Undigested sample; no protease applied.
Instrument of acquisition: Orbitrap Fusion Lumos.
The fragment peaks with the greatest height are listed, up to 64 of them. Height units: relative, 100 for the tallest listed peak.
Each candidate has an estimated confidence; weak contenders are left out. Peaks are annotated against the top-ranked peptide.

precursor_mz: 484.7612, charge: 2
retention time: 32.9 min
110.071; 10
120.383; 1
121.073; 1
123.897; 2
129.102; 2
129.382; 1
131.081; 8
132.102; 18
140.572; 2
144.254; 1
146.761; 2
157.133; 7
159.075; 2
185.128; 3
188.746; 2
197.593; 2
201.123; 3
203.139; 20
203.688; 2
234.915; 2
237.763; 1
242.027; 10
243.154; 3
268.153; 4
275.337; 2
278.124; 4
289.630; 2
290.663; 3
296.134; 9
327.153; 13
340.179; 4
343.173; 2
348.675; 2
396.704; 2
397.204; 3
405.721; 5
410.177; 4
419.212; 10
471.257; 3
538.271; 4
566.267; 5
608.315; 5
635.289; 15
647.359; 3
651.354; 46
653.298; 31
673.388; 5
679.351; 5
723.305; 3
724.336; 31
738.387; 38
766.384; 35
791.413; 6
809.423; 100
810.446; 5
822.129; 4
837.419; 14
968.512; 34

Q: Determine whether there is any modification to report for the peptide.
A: Modifications to report: none.

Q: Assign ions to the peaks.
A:
132.102,y1 +L
203.139,y2 +A
673.388,y6
810.446,y7 +H
405.721,y7^2
159.075,b2 +SA
296.134,b3 +H
410.177,b4 +N
538.271,b5 +K
653.298,b6 +D
327.153,b6^2
766.384,b7 +I
837.419,b8 +A
419.212,b8^2
185.128,y2-H2O
278.124,b3-H2O
635.289,b6-H2O
131.081,a2
738.387,a7
809.423,a8
968.512,precursor
471.257,int(NKDI)
110.071,imm H

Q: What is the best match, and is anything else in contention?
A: SAHNKDIAL (near certain)

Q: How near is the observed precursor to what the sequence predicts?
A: We calculate m/z 484.7616, so the error is -0.9 ppm.

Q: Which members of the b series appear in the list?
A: b2, b3, b4, b5, b6, b7 and b8.

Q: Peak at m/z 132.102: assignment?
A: Ion y1 is the peak at m/z 132.102: the last residue (L), charge 1+.